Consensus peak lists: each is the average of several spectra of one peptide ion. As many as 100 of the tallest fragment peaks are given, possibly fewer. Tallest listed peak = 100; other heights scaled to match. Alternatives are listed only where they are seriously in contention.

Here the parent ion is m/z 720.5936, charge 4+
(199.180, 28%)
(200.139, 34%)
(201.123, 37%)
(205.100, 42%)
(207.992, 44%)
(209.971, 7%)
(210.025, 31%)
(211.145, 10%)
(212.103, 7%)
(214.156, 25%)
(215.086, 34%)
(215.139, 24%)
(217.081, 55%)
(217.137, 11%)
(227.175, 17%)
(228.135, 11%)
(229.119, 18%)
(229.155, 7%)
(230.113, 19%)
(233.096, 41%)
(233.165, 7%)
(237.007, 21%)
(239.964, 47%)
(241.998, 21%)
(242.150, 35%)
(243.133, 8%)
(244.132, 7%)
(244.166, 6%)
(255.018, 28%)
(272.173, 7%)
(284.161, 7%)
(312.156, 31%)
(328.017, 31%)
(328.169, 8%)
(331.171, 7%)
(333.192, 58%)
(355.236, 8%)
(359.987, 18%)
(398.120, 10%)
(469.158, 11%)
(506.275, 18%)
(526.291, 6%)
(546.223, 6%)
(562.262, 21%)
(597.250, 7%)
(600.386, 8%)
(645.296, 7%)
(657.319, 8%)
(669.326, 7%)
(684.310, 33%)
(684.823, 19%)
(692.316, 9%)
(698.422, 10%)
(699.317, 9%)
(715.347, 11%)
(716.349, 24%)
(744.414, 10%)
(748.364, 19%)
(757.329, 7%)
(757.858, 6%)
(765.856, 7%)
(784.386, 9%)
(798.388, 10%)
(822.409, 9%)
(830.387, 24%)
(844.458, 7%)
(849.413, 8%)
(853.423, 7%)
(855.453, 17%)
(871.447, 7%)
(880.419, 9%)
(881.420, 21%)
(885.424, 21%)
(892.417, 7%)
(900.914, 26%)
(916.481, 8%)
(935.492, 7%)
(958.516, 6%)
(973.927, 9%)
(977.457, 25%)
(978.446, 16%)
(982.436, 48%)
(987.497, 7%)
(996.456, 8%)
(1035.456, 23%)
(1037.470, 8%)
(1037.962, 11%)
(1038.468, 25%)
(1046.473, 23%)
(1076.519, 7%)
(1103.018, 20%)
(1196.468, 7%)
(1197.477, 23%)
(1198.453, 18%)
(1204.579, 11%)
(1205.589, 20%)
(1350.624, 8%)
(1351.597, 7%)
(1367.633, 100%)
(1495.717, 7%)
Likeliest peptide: MTISELLQYCMAKPGAEQSVHNDWK - high, 99%
PTMs: none | Elemental formula: C125H195N33O39S3 | Monoisotopic mass: 2878.3452 Da | Share of listed intensity explained: 39% | Cleavages seen: 13 of 24 | Taxon: Escherichia coli
Fragment annotation: 205.100 = a2; 215.086 = b2-18; 233.096 = b2; 328.169 = b3-18; 333.192 = y2; 355.236 = LLQ internal; 398.120 = YCM internal; 469.158 = YCMA internal; 562.262 = b5; 657.319 = b6-18; 684.310 = y12^2; 684.823 = y12^2 iso1; 699.317 = y5; 716.349 = p-17^4; 748.364 = y13^2; 798.388 = y6; 849.413 = y15^2; 885.424 = y7; 900.914 = y16^2; 916.481 = b8; 973.927 = y17-17^2; 982.436 = y17^2; 996.456 = y8-17; 1037.470 = y18-18^2; 1037.962 = y18-17^2; 1038.468 = y18-17^2 iso1; 1046.473 = y18^2; 1103.018 = y19^2; 1350.624 = y12-17; 1367.633 = y12; 1495.717 = y13

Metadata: Sample source (organism): Escherichia coli. Fragmentation by HCD.